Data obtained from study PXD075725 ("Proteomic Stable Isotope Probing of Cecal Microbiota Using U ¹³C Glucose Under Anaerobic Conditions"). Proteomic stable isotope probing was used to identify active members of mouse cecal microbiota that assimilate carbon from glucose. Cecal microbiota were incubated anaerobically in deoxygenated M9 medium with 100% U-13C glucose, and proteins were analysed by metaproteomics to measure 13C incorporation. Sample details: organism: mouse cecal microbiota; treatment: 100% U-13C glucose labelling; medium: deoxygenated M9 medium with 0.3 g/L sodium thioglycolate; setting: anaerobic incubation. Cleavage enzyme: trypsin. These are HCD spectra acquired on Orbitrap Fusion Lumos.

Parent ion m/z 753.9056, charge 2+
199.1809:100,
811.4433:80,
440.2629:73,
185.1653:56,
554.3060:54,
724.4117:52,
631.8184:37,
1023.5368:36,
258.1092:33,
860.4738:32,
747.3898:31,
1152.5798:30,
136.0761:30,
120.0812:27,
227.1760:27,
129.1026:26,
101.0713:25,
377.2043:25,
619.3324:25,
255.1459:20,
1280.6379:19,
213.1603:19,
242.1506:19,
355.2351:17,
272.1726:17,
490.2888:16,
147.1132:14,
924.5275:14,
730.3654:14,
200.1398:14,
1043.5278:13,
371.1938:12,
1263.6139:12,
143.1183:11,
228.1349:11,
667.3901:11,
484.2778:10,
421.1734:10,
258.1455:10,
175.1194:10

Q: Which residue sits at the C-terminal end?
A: The residue is lysine (K).

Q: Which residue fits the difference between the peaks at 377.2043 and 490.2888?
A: Gap: 113.0845 | Match: leucine or isoleucine (L/I) | Residue mass: 113.0841

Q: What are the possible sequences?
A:
- LIQEYLQELTEK	99%

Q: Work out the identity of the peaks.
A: {"a2": 199.1809, "y10-H2O^2": 631.8184, "y8": 1023.5368, "int QE": 258.1092, "y7": 860.4738, "y6": 747.3898, "y9": 1152.5798, "Y immonium": 136.0761, "b2": 227.1760, "y1-H2O": 129.1026, "Q immonium": 101.0713, "y3": 377.2043, "y5": 619.3324, "y10": 1280.6379, "int IQ": 242.1506, "b3": 355.2351, "y4": 490.2888, "y1": 147.1132, "y6-NH3": 730.3654, "int IQE": 371.1938, "y10-NH3": 1263.6139, "b4": 484.2778, "int QEY": 421.1734, "y2-H2O": 258.1455}
Looks chimeric with: VLQGERPMAADDKLLGEFNLSGINPAPR (4+, m/z 752.90): y1 175.1194, b2 213.1603, y2 272.1726, y4 440.2629, y5 554.3060, y6 667.3901, y7 724.4117, y8 811.4433, y9 924.5275